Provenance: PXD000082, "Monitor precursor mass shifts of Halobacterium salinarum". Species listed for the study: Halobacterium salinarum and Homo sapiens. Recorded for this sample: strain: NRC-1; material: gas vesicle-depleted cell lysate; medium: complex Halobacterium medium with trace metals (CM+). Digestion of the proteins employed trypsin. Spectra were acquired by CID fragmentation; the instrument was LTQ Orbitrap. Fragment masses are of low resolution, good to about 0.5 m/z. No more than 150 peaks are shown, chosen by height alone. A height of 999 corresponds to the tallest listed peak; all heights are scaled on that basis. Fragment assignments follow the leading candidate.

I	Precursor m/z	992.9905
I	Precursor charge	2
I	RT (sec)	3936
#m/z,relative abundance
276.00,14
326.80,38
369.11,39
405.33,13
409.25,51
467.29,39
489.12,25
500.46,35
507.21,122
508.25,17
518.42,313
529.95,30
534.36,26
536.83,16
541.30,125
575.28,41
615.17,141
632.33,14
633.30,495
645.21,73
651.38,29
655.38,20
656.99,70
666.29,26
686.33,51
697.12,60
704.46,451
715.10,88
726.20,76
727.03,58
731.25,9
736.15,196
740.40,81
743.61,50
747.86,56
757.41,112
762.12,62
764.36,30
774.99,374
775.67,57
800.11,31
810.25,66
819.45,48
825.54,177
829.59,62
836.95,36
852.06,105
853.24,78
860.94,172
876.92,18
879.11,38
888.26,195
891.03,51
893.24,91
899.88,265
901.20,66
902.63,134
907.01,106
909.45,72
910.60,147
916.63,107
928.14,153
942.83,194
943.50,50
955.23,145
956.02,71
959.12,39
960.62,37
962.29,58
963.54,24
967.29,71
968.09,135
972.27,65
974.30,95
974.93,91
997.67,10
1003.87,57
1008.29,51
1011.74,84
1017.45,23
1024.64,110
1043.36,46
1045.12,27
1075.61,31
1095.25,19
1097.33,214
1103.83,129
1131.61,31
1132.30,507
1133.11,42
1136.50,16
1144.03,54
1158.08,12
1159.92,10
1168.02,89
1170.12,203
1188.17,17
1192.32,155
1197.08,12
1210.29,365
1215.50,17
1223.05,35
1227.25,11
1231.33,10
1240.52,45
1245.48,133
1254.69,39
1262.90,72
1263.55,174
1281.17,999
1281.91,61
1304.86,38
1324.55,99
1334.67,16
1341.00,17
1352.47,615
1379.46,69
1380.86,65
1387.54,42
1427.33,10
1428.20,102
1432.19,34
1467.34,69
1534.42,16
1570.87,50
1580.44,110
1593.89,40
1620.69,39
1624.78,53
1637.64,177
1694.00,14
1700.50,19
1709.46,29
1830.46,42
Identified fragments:
m/z 276.00: y2
m/z 518.42: y4
m/z 633.30: y5
m/z 704.46: y6
m/z 774.99: y7
m/z 888.26: y8
m/z 1017.45: y9
m/z 1132.30: y10
m/z 1245.48: y11
m/z 899.88: y16^2
m/z 740.40: b7
m/z 968.09: b9
m/z 1097.33: b10
m/z 1210.29: b11
m/z 1281.17: b12
m/z 1352.47: b13
m/z 1467.34: b14
m/z 1580.44: b15
m/z 1709.46: b16
m/z 615.17: y5-18
m/z 1192.32: b11-18
m/z 1263.55: b12-18
m/z 1324.55: a13
m/z 1133.11: y10 isotope
Best match: DAPVDELIDELAADLETR
ID confidence: 99%
Not ruled out: none close
Intensity explained: 48%
Neutral mass: 1983.966 Da
Peptide ends: one end was not made by the enzyme